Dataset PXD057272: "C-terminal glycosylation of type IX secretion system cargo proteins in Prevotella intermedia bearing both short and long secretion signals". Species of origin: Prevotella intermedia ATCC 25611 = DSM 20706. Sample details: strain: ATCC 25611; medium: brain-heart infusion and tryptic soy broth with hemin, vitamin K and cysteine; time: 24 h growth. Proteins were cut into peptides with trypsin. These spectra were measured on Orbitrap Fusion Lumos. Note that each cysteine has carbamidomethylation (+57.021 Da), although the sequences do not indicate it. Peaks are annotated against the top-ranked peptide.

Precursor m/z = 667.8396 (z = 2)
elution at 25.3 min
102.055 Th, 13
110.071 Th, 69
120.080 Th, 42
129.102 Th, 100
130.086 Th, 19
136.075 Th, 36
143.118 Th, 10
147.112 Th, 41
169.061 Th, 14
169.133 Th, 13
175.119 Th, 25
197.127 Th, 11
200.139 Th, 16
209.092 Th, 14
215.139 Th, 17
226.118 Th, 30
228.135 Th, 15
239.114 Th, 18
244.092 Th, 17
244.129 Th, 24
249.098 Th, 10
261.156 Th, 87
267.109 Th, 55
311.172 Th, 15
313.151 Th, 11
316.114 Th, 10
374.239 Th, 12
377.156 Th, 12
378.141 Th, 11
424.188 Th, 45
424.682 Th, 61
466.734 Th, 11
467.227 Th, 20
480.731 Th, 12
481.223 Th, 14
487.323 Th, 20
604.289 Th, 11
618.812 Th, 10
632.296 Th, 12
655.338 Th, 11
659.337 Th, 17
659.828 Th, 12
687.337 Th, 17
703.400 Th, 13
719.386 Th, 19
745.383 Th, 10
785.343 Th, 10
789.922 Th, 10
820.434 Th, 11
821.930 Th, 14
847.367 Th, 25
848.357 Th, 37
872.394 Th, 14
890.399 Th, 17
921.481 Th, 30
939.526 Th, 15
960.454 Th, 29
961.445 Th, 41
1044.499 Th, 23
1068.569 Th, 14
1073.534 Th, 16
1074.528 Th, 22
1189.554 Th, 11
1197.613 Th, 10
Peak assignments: {"Imm-E": 102.06, "Imm-H": 110.07, "y1-H2O": 129.10, "y1-NH3": 130.09, "y1": 147.11, "int(IN-CO)": 200.14, "int(IN)": 228.14, "a2": 239.11, "y2-NH3": 244.13, "b2-H2O": 249.10, "y2": 261.16, "b2": 267.11, "y3": 374.24, "b3-H2O": 378.14, "b7 2+": 424.68, "int(Q[+0.9840]HVT)": 467.23, "b8 2+": 481.22, "y4": 487.32, "y6": 703.40, "b7": 848.36, "y8": 939.53, "b8": 961.45, "y9": 1068.57, "b9": 1074.53, "y10": 1197.61}
Peptide: HEQ[+0.9840]HVTDLINK, 99%
Intensity explained: 53%
Backbone bonds with an ion: 8 of 10
Observed mass: 1333.665 Da
Order not shown by the fragments: H4-V5, T6-D7